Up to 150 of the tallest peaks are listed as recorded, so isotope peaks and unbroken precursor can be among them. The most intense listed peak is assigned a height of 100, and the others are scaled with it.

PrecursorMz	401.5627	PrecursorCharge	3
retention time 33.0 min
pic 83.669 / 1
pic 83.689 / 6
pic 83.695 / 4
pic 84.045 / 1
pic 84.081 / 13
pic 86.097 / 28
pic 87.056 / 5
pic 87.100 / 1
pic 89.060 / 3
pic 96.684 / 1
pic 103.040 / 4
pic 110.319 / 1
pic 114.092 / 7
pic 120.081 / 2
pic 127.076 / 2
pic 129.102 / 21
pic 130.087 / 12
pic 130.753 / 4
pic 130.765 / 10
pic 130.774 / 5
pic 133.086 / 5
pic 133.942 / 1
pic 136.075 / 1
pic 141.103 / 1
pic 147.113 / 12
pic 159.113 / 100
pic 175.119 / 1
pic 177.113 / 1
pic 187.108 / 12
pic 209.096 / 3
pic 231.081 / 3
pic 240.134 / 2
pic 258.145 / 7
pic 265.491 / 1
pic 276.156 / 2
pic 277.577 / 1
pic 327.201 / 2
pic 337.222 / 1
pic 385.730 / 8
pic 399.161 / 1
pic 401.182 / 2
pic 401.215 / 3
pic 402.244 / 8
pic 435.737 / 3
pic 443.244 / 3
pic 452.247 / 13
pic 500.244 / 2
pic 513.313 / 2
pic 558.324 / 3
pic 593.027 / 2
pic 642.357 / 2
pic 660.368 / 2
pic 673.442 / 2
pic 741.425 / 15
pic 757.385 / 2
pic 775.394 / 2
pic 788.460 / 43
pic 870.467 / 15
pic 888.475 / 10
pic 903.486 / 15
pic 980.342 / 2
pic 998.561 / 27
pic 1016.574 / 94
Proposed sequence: SVIDDRLKEK
Match probability: 0.99
Chemical formula: C51H91N15O18 | Theoretical neutral mass: 1201.6667 Da | Precursor mass error: -0.3 ppm | Explained intensity: 74% | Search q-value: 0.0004 | From protein: V-type proton ATPase subunit d 1 (ATP6V0D1, P61421) | Position in protein: 68-77 | Organism: Homo sapiens
Interpreted peaks: 84.045 imm. E-H2O | 84.081 imm. K-NH3 | 86.097 imm. L/I | 87.100 imm. L/I+i | 129.102 y1-H2O | 130.087 y1-NH3 | 147.113 y1 | 159.113 a2 | 187.108 b2 | 258.145 y2-H2O | 276.156 y2 | 337.222 y5^2 | 385.730 y6-H2O^2 | 443.244 y7-H2O^2 | 452.247 y7^2 | 500.244 internal-IDDR | 513.313 internal-DRLK | 558.324 y9^2 | 673.442 y5 | 788.460 y6 | 903.486 y7 | 998.561 y8-H2O | 1016.574 y8

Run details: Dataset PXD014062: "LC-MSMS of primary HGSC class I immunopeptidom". Material from Homo sapiens was analysed. Survey of the MHC class I immunopeptidome of primary high-grade serous ovarian cancer tumors to find tumor-specific antigens, including those from non-exonic and aberrantly expressed sequences. Each tumor was analysed separately, with some tumors injected twice; there are no treatment or control groups. Sample conditions: material: ovarian tumor tissue; clinical group: high-grade serous ovarian carcinoma; extract: MHC class I immunoprecipitated peptides (W6/32). Protease digestion: not performed. Tandem mass spectra were obtained on Q Exactive HF.